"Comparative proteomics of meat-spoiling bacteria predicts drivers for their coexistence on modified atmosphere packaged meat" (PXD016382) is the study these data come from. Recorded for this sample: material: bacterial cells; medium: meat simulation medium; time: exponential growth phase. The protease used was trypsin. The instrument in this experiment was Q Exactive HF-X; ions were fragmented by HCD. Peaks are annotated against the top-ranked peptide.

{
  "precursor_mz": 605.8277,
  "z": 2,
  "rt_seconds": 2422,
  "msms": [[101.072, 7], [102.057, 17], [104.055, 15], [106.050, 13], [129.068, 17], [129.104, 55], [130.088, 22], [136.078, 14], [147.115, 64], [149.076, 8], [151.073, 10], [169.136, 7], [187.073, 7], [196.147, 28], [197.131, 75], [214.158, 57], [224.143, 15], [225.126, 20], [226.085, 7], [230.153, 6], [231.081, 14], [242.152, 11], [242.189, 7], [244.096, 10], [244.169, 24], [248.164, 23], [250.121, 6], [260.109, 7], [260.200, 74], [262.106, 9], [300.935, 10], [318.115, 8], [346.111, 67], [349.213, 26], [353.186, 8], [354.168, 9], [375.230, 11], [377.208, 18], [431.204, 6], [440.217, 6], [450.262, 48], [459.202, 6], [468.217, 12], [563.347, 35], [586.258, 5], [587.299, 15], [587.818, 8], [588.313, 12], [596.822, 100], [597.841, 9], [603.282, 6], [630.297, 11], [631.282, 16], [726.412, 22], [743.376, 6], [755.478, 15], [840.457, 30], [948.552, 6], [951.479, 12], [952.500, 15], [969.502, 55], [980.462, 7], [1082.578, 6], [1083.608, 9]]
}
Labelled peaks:
* 147.115 = y1+
* 248.164 = y2+
* 349.213 = y3+
* 450.262 = y4+
* 563.347 = y5+
* 726.412 = y6+
* 840.457 = y7+
* 969.502 = y8+
* 1082.578 = y9+
* 242.152 = b2+
* 129.104 = y1-H2O+
* 130.088 = y1-NH3+
* 230.153 = y2-H2O+
* 224.143 = b2-H2O+
* 225.126 = b2-NH3+
* 353.186 = b3-H2O+
* 354.168 = b3-NH3+
* 468.217 = b4-NH3+
* 630.297 = b5-H2O+
* 631.282 = b5-NH3+
* 743.376 = b6-H2O+
* 101.072 = a1+
* 214.158 = a2+
* 596.822 = prec-H2O++
* 226.085 = internal-EN-H2O
* 244.096 = internal-EN
* 102.057 = imm E
* 136.078 = imm Y
Assignment: QIENYLTTTK
How sure: firm
PTMs: none
Elemental formula: C53H87N13O19
Theoretical neutral mass: 1209.6241 Da
Precursor error: +13.8 ppm
Backbone bonds with an ion: 9 of 9
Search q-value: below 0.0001
Precursor neutral mass: 1209.641 Da
Order not shown by the fragments: none